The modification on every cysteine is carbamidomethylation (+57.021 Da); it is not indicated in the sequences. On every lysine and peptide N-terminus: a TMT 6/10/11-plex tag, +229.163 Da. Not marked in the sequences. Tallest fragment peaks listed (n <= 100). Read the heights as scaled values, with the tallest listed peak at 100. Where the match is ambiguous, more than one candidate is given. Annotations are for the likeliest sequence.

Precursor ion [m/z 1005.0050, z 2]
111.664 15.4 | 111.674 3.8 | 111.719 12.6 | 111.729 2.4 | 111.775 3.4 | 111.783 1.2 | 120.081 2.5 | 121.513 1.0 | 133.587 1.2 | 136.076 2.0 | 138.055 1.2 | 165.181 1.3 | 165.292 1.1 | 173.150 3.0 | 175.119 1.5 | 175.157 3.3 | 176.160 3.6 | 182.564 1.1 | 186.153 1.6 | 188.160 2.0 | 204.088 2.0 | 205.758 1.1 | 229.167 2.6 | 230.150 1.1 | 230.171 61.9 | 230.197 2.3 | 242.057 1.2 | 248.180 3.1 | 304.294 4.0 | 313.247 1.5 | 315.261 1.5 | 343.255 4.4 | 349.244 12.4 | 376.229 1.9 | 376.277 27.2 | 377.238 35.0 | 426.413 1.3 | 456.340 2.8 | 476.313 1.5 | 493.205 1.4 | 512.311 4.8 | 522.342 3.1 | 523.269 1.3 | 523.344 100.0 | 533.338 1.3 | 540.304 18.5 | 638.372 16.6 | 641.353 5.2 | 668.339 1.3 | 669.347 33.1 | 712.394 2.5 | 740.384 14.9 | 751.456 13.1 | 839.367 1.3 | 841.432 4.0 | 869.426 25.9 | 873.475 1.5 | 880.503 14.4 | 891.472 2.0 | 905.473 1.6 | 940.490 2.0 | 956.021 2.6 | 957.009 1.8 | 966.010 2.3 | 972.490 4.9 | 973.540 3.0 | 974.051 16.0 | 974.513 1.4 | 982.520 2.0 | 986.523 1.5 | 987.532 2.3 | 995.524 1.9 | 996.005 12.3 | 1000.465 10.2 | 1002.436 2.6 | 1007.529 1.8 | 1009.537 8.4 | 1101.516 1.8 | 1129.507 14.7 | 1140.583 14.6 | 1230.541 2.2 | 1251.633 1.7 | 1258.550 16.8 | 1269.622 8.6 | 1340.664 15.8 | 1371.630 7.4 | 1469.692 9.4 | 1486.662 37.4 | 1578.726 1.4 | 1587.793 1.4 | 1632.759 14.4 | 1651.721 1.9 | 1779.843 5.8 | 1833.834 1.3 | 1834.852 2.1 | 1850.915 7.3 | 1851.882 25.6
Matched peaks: 120.081 is immonium F, 136.076 is immonium Y, 230.171 is whole tag, 349.244 is a1, 376.277 is y1, 377.238 is b1, 512.311 is a2, 523.344 is y2, 540.304 is b2, 638.372 is y3, 641.353 is a3, 669.347 is b3, 740.384 is b4, 751.456 is y4, 841.432 is a5, 869.426 is b5, 880.503 is y5, 996.005 is prec-H2O 2+, 1000.465 is b6, 1009.537 is y6, 1101.516 is a7, 1129.507 is b7, 1140.583 is y7, 1258.550 is b8, 1269.622 is y8, 1340.664 is y9, 1371.630 is b9, 1469.692 is y10, 1486.662 is b10, 1632.759 is y11
Possible peptides:
#1 FYEAEMEELDFK (0.99)
Modified residues: only the fixed ones | Elemental formula: C87[13C]8H139N15[15N]2O28S | Calculated mass: 2007.9905 Da | Precursor error: +2.4 ppm | Share of listed intensity explained: 73% | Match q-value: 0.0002

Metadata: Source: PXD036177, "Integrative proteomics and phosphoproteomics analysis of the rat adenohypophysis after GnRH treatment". Source organism: Rattus norvegicus. The sample: material: adenohypophysis; multiplexed conditions: negative control and GnRH (gonadorelin) treated. Protease for the digest: trypsin. The instrument was Q Exactive HF, and the fragmentation method was HCD.